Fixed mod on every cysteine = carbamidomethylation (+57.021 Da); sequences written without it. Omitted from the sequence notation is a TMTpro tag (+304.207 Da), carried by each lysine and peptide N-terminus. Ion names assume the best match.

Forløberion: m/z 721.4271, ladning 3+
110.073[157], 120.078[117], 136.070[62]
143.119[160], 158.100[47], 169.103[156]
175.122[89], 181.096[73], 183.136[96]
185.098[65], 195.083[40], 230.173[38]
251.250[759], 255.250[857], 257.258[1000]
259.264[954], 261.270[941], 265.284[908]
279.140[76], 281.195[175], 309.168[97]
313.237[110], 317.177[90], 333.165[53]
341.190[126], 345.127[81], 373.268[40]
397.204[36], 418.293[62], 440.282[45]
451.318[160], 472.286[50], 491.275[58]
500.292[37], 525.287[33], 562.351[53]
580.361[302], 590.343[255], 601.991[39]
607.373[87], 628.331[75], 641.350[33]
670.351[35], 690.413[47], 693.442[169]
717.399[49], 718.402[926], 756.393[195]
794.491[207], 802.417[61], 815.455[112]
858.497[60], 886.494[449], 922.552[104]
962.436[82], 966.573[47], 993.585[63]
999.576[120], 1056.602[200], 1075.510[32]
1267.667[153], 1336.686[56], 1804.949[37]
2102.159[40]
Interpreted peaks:
ion	m/z
b1	418.293
y1	451.318
a3	562.351
y2	580.361
b3	590.343
y3	693.442
b4	718.402
y4	794.491
b5	815.455
a6	858.497
b6	886.494
y5	922.552
y6	993.585
b7	999.576
b8	1056.602
Proposed peptide: LGDQPAIGLAQTLEK - 99%
Mass error: -0.4 ppm
Share of listed intensity explained: 27%
Bond coverage: 13 of 14
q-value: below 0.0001
Measured neutral mass: 2161.259 Da
Residues the ladder does not order: G2-D3

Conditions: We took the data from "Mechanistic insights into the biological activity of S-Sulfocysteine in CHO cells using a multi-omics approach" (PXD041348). The sample material stems from Cricetulus griseus. The sample: run type: fraction series; strain: CHO-K1 GS; material: cells; extract: tryptic peptides, high pH reversed-phase fraction; fraction: fraction 3. Proteins were cut into peptides with trypsin. Spectrometer: timsTOF Pro.